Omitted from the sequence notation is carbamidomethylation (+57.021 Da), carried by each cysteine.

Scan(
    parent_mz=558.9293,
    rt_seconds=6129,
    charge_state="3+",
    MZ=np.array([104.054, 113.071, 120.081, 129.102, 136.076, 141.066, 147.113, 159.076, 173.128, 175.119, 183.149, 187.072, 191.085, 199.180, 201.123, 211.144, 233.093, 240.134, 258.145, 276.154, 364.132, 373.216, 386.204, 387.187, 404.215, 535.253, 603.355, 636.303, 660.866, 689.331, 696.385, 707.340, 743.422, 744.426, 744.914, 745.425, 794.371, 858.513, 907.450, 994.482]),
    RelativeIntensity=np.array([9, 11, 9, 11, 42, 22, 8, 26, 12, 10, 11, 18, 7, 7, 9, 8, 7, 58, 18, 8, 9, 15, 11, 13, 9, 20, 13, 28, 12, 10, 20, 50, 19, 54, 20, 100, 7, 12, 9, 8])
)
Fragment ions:
104.054 → M immonium
129.102 → y1-H2O
136.076 → Y immonium
147.113 → y1
159.076 → a2
187.072 → b2
258.145 → y2-H2O
276.154 → y2
386.204 → y3-H2O
387.187 → y3-NH3
404.215 → y3
535.253 → y4
636.303 → y5
689.331 → y6-H2O
707.340 → y6
907.450 → y8
994.482 → y9
Likeliest peptide: GEYSMLSSIATMQEK
Confidence: confident
PTMs: none
Elemental formula: C70H115N17O26S2
Bond coverage: 9 of 14
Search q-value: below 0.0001
Protein: Methyl-accepting chemotaxis protein (HCBAA847_0051, A0AAI8MKM9)
Position in protein: 259-273
Taxon: Helicobacter cinaedi
Precursor neutral mass: 1673.766 Da
Residues the ladder does not order: G1-E2, Y3-L6, S8-I9

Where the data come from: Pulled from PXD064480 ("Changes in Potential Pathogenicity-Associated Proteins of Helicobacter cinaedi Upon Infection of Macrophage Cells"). The sample is from Helicobacter cinaedi CCUG 18818 = ATCC BAA-847. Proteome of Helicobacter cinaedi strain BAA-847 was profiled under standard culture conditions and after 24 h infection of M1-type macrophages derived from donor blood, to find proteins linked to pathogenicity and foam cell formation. Recorded for this sample: strain: ATCC BAA-847. The protease here was trypsin. Instrument = Q Exactive HF.